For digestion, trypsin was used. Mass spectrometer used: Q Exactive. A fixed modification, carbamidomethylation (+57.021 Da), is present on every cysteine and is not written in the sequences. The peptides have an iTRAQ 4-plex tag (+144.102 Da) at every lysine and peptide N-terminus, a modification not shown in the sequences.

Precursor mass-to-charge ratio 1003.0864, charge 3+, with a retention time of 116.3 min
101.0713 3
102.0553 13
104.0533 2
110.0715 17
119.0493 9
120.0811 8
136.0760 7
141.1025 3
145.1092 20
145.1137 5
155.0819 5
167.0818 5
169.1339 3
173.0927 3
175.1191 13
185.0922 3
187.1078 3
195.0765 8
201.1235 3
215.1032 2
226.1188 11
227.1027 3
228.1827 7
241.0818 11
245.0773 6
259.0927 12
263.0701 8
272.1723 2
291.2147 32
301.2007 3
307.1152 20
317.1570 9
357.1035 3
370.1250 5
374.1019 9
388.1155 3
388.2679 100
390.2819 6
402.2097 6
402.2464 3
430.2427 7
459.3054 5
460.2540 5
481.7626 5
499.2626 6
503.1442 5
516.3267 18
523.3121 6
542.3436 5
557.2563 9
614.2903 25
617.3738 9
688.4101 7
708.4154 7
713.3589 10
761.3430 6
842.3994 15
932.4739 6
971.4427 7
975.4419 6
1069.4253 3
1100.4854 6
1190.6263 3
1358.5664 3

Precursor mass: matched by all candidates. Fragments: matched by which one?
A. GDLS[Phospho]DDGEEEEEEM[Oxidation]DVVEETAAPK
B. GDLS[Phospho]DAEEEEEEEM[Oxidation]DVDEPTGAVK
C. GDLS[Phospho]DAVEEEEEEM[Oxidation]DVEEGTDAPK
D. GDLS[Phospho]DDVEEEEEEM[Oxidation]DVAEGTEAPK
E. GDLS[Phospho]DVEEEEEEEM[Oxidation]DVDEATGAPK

Candidate E, GDLS[Phospho]DVEEEEEEEM[Oxidation]DVDEATGAPK. In terms of matched b and y ions, the counts are 5 for A, 4 for B, 5 for C, 5 for D and 10 for E.

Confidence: 99%
Fragment annotation: 102.06 = E immonium | 104.05 = M immonium | 145.11 = intact tag | 155.08 = internal AT-H2O | 173.09 = internal AT | 187.11 = internal DV-CO | 215.10 = internal DV | 226.12 = internal GAP | 241.08 = internal EE-H2O | 245.08 = internal DE | 259.09 = internal EE | 263.07 = internal M[Oxidation]D | 291.21 = y1 | 317.16 = b2 | 388.27 = y2 | 402.25 = a3 | 430.24 = b3 | 459.31 = y3 | 499.26 = b4-H3PO4 | 516.33 = y4 | 614.29 = b5-H3PO4 | 617.37 = y5 | 688.41 = y6 | 713.36 = b6-H3PO4 | 842.40 = b7-H3PO4 | 932.47 = y8 | 971.44 = b8-H3PO4 | 1069.43 = b8 | 1100.49 = b9-H3PO4 | 1358.57 = b11-H3PO4